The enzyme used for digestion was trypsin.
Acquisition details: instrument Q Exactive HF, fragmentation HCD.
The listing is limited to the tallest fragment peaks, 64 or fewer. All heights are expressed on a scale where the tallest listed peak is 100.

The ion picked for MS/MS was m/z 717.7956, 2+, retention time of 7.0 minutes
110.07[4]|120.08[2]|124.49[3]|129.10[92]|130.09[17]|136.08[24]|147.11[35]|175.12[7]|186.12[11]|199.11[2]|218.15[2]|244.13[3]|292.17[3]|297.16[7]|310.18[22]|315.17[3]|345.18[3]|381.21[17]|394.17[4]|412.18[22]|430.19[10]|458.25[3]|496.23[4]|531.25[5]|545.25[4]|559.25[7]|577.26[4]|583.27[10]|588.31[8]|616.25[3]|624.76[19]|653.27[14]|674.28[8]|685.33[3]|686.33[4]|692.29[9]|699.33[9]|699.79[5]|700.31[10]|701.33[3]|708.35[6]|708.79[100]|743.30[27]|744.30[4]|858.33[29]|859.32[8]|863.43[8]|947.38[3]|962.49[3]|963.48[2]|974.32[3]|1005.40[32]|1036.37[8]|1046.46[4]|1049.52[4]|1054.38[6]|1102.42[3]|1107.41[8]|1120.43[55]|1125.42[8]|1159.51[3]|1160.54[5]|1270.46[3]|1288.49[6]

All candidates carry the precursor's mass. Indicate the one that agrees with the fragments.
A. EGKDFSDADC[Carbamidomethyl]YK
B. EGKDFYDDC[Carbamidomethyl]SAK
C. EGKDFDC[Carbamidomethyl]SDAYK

Selected: C, EGKDFDC[Carbamidomethyl]SDAYK. Matched b and y ions per candidate: 12 for A, 11 for B and 17 for C.

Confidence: 0.99
Annotated peaks: 147.11 = y1, 310.18 = y2, 381.21 = y3, 583.27 = y5, 743.30 = y6, 858.33 = y7, 1005.40 = y8, 1120.43 = y9, 624.76 = y10^2, 653.27 = y11^2, 315.17 = b3, 430.19 = b4, 577.26 = b5, 692.29 = b6, 1054.38 = b9, 1125.42 = b10, 1288.49 = b11, 129.10 = y1-18, 130.09 = y1-17, 292.17 = y2-18, 1102.42 = y9-18, 616.25 = y10-17^2, 297.16 = b3-18, 412.18 = b4-18, 559.25 = b5-18, 674.28 = b6-18, 1036.37 = b9-18, 1107.41 = b10-18, 1270.46 = b11-18, 708.79 = parent-18^2, 186.12 = int GK, 244.13 = int KD, 120.08 = immonium F, 136.08 = immonium Y